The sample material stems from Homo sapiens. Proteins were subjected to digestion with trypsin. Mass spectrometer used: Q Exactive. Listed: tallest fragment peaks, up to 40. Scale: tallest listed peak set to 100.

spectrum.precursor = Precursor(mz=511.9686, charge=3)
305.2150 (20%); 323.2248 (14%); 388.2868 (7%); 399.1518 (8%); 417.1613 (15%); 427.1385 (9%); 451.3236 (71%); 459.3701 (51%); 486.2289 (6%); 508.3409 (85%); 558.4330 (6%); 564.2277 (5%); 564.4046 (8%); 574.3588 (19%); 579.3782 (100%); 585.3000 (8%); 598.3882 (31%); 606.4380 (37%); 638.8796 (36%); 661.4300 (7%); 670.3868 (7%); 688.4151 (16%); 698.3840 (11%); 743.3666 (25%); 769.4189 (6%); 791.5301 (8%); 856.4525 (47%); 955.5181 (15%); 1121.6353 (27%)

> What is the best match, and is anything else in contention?
SAVEAERLVAGK[+304.2071]
Reliability: 99%
Could also be: none found

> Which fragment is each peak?
451.3236 is y1 | 508.3409 is y2 | 579.3782 is y3 | 791.5301 is y5 | 574.3588 is y8++ | 638.8796 is y9++ | 688.4151 is y10++ | 743.3666 is b7 | 856.4525 is b8 | 955.5181 is b9 | 486.2289 is int(EAER) | 305.2150 is whole tag